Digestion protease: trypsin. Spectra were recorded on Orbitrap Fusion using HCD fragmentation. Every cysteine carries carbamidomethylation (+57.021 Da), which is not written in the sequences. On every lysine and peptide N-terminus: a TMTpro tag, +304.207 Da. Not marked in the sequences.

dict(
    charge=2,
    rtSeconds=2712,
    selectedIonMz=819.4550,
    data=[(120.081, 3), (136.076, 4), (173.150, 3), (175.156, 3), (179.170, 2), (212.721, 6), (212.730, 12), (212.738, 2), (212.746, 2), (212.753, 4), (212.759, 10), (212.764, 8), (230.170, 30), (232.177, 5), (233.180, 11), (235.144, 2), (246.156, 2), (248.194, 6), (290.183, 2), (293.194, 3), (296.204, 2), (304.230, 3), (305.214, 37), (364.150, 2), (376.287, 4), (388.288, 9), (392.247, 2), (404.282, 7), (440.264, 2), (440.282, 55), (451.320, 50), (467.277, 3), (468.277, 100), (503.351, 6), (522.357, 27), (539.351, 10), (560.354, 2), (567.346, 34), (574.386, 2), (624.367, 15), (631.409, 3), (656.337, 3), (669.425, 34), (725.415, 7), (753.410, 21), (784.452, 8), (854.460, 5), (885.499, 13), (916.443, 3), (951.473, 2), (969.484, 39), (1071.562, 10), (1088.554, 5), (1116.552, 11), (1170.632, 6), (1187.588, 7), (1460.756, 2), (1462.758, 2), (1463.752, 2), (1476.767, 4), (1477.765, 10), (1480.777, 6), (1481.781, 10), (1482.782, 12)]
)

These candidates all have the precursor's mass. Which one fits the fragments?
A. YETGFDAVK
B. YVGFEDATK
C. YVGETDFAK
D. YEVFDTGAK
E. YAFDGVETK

Choice C (YVGETDFAK).

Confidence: 0.99
Annotation:
120.081 immonium F
136.076 immonium Y
305.214 cleaved tag
364.150 internal TDF
440.282 a1
451.320 y1
468.277 b1
522.357 y2
539.351 a2
567.346 b2
624.367 b3
669.425 y3
725.415 a4
753.410 b4
784.452 y4
854.460 b5
885.499 y5
951.473 b6-H2O
969.484 b6
1071.562 y7
1088.554 a7
1116.552 b7
1170.632 y8
1187.588 b8